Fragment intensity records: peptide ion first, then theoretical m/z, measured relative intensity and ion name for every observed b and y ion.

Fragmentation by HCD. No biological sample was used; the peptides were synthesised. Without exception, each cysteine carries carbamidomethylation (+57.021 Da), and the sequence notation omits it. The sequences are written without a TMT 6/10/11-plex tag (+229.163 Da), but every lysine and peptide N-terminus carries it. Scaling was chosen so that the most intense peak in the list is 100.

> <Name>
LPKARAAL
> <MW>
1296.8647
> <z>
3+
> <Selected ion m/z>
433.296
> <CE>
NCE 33
Mass | I(rel) | ion
:-: | :-: | :-:
132.102 | 23 | y1
203.139 | 12 | y2
274.176 | 1 | y3
343.254 | 38 | b1
399.286 | 46 | b3 2+
429.790 | 1 | y6 2+
430.277 | 2 | y4
434.805 | 24 | b4 2+
478.316 | 100 | y7 2+
501.314 | 2 | y5
512.855 | 1 | b5 2+
955.625 | 4 | y7

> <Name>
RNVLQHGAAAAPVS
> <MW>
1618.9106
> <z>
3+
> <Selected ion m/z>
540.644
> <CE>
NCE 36
Mass | I(rel) | ion
:-: | :-: | :-:
106.050 | 3 | y1
205.118 | 2 | y2
302.171 | 15 | y3
420.766 | 1 | b5 2+
489.296 | 6 | b6 2+
517.806 | 11 | b7 2+
553.325 | 27 | b8 2+
588.844 | 53 | b9 2+
624.362 | 95 | b10 2+
659.881 | 100 | b11 2+
708.407 | 1 | b12 2+
840.525 | 2 | b5

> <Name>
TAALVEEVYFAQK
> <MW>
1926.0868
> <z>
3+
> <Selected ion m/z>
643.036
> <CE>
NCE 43
Mass | I(rel) | ion
:-: | :-: | :-:
331.218 | 10 | b1
376.276 | 62 | y1
402.255 | 16 | b2
473.292 | 42 | b3
504.334 | 44 | y2
575.371 | 41 | y3
586.376 | 100 | b4
685.445 | 58 | b5
722.440 | 20 | y4
814.487 | 38 | b6
885.503 | 5 | y5
943.530 | 41 | b7
1042.598 | 8 | b8

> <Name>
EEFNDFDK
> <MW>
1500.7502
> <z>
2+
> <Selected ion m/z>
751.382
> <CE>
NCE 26
Mass | I(rel) | ion
:-: | :-: | :-:
359.213 | 24 | b1
376.276 | 100 | y1
488.255 | 28 | b2
491.303 | 10 | y2
635.324 | 12 | b3
638.371 | 61 | y3
749.367 | 10 | b4
753.398 | 9 | y4
864.394 | 67 | b5
867.441 | 13 | y5
1011.462 | 6 | b6
1014.509 | 19 | y6
1126.489 | 70 | b7
1143.552 | 17 | y7

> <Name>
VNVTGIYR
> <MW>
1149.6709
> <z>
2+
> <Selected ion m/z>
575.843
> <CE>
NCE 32
Mass | I(rel) | ion
:-: | :-: | :-:
175.119 | 97 | y1
329.239 | 42 | b1
338.182 | 7 | y2
443.282 | 20 | b2
508.288 | 7 | y4
542.350 | 22 | b3
609.336 | 11 | y5
643.398 | 24 | b4
700.419 | 97 | b5
708.404 | 10 | y6
813.503 | 100 | b6
822.447 | 75 | y7
976.567 | 38 | b7

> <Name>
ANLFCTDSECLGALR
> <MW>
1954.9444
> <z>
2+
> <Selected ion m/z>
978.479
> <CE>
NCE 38
Mass | I(rel) | ion
:-: | :-: | :-:
175.119 | 56 | y1
288.203 | 6 | y2
301.207 | 57 | b1
359.240 | 5 | y3
415.250 | 100 | b2
416.262 | 21 | y4
528.334 | 63 | b3
529.346 | 15 | y5
675.403 | 43 | b4
689.376 | 25 | y6
818.419 | 5 | y7
835.433 | 14 | b5
905.451 | 68 | y8
936.481 | 5 | b6
1020.478 | 7 | y9
1051.508 | 22 | b7
1121.526 | 9 | y10
1138.540 | 4 | b8
1267.583 | 9 | b9
1281.556 | 15 | y11
1427.613 | 4 | b10
1428.625 | 14 | y12
1540.697 | 1 | b11
1541.709 | 5 | y13
1597.719 | 2 | b12
1655.752 | 4 | y14
1781.840 | 1 | b14